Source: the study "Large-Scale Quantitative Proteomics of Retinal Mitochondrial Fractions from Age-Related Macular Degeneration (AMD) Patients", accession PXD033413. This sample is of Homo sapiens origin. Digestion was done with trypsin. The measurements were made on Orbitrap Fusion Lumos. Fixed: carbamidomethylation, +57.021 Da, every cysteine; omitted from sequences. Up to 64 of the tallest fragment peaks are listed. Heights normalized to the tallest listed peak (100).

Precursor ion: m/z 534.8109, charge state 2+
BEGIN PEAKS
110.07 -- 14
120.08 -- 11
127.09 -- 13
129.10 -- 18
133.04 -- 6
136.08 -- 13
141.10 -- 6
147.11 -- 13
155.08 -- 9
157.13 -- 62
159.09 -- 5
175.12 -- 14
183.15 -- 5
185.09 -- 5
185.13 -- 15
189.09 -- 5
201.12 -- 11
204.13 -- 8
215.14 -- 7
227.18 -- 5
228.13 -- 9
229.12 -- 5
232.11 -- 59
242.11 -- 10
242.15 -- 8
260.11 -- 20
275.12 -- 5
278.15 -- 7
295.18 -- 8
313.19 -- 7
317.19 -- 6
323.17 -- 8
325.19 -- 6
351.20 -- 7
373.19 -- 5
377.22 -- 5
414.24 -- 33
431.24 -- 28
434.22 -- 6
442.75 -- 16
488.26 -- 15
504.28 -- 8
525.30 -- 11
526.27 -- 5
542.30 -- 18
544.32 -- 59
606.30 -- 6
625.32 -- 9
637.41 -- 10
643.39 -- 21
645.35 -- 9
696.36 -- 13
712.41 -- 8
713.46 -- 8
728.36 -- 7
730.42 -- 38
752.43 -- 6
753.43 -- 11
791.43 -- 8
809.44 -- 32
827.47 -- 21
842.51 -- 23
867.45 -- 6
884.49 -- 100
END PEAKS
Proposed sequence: AIGPSVLNAAR - 0.99
Modified residues: none | Elemental formula: C46H81N15O14 | Theoretical neutral mass: 1067.6087 Da | Explained intensity: 51% | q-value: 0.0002 | Measured neutral mass: 1067.607 Da | Peptide ends: one end was not made by the enzyme
What each peak is: 175.12 [y1 +R], 317.19 [y3 +AA], 431.24 [y4 +N], 544.32 [y5 +L], 643.39 [y6 +V], 730.42 [y7 +S], 827.47 [y8 +P], 414.24 [y8 2+], 884.49 [y9 +G], 442.75 [y9 2+], 185.13 [b2 +AI], 242.15 [b3 +G], 525.30 [b6 +PSV], 752.43 [b8 +LN], 712.41 [y7-H2O], 157.13 [a2], 127.09 [int(GP-CO)], 155.08 [int(GP)], 185.09 [int(PS)], 228.13 [int(LN)], 242.11 [int(GPS)]